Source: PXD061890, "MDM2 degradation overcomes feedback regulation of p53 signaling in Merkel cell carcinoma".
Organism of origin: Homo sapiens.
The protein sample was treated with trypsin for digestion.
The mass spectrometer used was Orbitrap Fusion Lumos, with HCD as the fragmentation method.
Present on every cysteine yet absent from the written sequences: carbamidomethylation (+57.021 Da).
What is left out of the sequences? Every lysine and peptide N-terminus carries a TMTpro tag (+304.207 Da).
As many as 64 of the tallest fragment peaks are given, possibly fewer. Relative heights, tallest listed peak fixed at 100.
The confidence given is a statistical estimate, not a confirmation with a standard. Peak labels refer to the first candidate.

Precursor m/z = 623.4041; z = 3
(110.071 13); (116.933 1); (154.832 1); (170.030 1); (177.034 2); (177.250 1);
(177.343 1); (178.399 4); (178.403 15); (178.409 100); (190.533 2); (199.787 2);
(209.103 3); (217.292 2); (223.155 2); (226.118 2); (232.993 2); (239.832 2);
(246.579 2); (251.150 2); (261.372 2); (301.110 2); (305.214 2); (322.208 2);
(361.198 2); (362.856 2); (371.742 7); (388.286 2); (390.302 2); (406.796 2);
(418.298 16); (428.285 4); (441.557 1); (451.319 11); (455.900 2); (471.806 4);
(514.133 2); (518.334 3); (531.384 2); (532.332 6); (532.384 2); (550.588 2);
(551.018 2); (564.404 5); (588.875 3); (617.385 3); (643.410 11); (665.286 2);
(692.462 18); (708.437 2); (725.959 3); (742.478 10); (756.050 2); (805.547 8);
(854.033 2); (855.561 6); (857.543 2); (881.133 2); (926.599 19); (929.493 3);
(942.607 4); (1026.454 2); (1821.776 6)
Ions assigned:
| m/z | ion |
|---|---|
| 451.319 | y1+ +K |
| 564.404 | y2+ +L |
| 692.462 | y4+ +GA |
| 805.547 | y5+ +L |
| 942.607 | y6+ +H |
| 471.806 | y6++ |
| 725.959 | y11++ |
| 418.298 | b1+ +L |
| 643.410 | b3+ +PQ |
| 742.478 | b4+ +V |
| 855.561 | b5+ +L |
| 926.599 | b6+ +A |
| 532.332 | b7++ +H |
| 588.875 | b8++ +L |
| 617.385 | b9++ +G |
| 390.302 | a1+ |
| 209.103 | int. AH |
| 223.155 | int. HL-CO |
| 226.118 | int. PQ |
| 251.150 | int. HL |
| 110.071 | imm(H) |
| 305.214 | cleaved tag |
Top hit: LPQVLAHLGALK (prob. 0.99)
Modifications: only the fixed ones; Molecular formula: C75[13C]14H152N18[15N]4O20; Explained intensity: 44%; Bond coverage: 10 of 11; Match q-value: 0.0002; Taxon: Homo sapiens; Neutral mass: 1867.190 Da; Order taken from the database: P2-Q3